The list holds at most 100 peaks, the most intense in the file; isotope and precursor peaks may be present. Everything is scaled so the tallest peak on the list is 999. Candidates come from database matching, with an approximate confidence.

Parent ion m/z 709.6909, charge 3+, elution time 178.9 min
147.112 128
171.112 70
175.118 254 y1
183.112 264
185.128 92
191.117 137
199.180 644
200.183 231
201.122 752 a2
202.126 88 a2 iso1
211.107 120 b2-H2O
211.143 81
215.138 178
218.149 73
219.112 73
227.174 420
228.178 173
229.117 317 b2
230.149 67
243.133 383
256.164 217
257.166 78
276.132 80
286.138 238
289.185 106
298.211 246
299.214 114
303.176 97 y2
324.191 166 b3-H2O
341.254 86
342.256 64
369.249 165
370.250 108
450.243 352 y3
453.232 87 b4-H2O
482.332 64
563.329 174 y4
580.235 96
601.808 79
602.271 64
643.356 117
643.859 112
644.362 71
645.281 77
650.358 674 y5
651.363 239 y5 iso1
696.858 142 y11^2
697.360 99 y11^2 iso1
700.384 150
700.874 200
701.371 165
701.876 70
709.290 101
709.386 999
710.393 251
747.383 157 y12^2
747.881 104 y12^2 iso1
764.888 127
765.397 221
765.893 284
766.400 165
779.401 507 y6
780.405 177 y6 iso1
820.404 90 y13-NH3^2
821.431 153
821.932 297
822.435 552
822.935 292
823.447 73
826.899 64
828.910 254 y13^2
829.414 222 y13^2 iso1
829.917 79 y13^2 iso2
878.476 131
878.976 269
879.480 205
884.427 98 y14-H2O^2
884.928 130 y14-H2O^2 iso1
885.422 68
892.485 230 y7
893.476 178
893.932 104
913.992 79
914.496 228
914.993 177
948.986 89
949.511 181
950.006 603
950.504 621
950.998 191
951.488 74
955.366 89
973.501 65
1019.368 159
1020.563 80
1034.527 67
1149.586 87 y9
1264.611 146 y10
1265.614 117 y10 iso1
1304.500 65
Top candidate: EVLEYTKDEQLESLFQR, secure
PTMs: none; Elemental formula: C94H147N23O33; Error: -1.1 ppm; Intensity explained: 31%; Bonds covered: 13 of 16; Species: Homo sapiens; Neutral mass: 2126.051 Da; Residues the ladder does not order: E1-V2, L3-E4, E9-Q10

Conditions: Species sampled: Homo sapiens. The sample: material: glioblastoma cell line cells. Peptides were fragmented with HCD.